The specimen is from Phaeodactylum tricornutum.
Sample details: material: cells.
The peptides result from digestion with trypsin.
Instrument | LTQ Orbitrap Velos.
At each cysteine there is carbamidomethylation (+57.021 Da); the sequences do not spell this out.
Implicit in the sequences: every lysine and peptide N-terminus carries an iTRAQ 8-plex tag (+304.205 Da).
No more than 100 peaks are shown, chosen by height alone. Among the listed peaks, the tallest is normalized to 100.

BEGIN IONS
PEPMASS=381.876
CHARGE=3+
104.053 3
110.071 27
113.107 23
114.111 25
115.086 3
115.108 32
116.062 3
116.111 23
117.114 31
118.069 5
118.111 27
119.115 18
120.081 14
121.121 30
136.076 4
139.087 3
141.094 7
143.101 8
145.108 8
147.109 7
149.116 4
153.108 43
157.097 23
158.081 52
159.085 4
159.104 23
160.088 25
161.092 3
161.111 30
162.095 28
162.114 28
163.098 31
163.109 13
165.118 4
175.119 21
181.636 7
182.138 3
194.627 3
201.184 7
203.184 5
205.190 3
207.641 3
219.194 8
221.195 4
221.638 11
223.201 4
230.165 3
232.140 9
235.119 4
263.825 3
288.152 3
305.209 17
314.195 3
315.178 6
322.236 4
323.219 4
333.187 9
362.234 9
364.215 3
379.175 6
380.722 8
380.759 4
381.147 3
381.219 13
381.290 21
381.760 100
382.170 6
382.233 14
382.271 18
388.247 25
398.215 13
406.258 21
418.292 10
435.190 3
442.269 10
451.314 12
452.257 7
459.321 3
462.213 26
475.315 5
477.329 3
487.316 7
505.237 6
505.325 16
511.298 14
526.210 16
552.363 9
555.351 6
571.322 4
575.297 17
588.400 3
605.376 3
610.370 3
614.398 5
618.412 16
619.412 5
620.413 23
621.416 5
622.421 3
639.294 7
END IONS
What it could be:
* TVIM[Oxidation]M[Oxidation]GR, 0.99
Mods: oxidation on M4 and oxidation on M5
Bond coverage: 6 of 6
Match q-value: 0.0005
Source protein: Tr-type G domain-containing protein (PTTT1_LOCUS10886, A0A8J9X1A3)
Organism: Phaeodactylum tricornutum
Precursor neutral mass: 1142.606 Da
Assigned peaks:
ion	m/z
tag reporter	115.108
tag reporter	117.114
tag reporter	121.121
tag reporter	118.111
y4-CH4SO+	462.213
tag reporter	114.111
tag reporter	113.107
tag reporter	116.111
b1+	406.258
y1+	175.119
tag reporter	119.115
y5-CH4SO+	575.297
b3+	618.412
y4+	526.210
b2+	505.325
y2+	232.140
b2-H2O+	487.316
y5+	639.294
y3-CH4SO+	315.178
y3+	379.175
b3+ iso1	619.412
a2+	477.329
imm M	104.053